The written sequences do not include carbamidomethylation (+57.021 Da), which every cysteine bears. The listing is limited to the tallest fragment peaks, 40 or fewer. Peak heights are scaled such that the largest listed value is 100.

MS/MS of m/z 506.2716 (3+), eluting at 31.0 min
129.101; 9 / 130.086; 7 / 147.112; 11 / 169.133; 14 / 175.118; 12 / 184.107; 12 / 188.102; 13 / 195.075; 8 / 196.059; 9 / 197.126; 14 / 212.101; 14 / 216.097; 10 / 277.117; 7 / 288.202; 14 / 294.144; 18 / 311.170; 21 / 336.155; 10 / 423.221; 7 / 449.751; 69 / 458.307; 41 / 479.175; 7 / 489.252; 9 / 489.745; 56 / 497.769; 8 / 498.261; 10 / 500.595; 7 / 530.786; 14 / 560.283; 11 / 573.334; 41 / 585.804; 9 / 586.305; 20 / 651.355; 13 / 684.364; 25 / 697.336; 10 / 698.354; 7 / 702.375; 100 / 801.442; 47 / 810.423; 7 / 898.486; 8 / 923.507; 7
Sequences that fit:
1. NTIQHLIHHFEK, almost certain, 99%
Modifications: none
Molecular formula: C69H105N21O18
Calculated monoisotopic mass: 1515.7946 Da
Mass error: -1.1 ppm
Cleavages seen: 8 of 11
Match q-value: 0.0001
Observed mass: 1515.793 Da
Stretches of unproven order: N1-T2, I3-Q4, F10-E11
Ions assigned: 147.112 y1, 423.221 y3, 560.283 y4, 697.336 y5, 810.423 y6, 923.507 y7, 530.786 y8^2+, 651.355 y10^2+, 216.097 b2, 129.101 y1-H2O, 130.086 y1-NH3, 585.804 y9-H2O^2+, 586.305 y9-NH3^2+, 311.170 b3-H2O, 188.102 a2, 500.595 p-NH3^3+

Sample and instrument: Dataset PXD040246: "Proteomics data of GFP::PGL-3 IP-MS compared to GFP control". This one is from Caenorhabditis elegans. Conditions of this sample: material: embryos; treatment: heat stress (26 °C); extract: GFP-Trap immunoprecipitation. Proteins were cut into peptides with trypsin. Acquisition details: instrument Orbitrap Exploris 480, fragmentation HCD.